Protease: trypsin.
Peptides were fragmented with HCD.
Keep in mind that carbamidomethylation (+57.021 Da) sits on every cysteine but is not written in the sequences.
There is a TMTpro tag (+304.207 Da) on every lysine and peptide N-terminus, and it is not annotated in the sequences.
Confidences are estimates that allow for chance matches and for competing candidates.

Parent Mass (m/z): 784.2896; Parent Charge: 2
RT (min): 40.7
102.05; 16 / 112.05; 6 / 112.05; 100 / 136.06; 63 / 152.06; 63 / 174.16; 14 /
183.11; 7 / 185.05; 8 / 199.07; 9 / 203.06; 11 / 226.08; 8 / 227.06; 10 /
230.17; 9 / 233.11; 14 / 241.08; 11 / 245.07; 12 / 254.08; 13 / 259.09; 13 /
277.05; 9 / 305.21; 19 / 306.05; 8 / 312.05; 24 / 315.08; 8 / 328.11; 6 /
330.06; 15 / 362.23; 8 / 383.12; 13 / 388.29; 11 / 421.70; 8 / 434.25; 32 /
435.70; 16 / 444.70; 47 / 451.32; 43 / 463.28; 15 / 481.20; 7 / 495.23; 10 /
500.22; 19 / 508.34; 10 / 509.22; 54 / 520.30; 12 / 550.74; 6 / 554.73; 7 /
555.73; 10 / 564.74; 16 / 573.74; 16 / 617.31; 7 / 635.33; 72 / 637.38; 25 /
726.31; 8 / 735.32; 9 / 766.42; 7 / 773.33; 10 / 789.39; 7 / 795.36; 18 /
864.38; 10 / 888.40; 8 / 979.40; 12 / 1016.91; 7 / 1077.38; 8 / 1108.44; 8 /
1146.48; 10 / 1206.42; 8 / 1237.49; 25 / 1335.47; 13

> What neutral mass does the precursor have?
(m/z − 1.00728) × 2 = 1566.565 Da.

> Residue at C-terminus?
Aspartate, i.e. D.

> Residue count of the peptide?
11 residues in total.

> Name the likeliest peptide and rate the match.
- GTGDCS(+79.97)DEEVD | 99%

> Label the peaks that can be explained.
233.11 = y2 +VD | 362.23 = b1 +G | 463.28 = b2 +T | 520.30 = b3 +G | 635.33 = b4 +D | 795.36 = b5 +C | 1077.38 = b7 +S(+79.97)D | 1206.42 = b8 +E | 1335.47 = b9 +E | 617.31 = b4-H2O | 864.38 = b6-H3PO4 | 979.40 = b7-H3PO4 | 1108.44 = b8-H3PO4 | 1237.49 = b9-H3PO4 | 102.05 = immonium E | 305.21 = tag ion

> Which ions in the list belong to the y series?
y2.

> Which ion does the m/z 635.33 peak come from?
The signal at m/z 635.33 is annotated b4: the first 4 residues (GTGD), charge 1+.

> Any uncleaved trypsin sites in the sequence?
No, none.

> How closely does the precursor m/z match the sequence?
Calc. m/z 784.2932, error -4.5 ppm.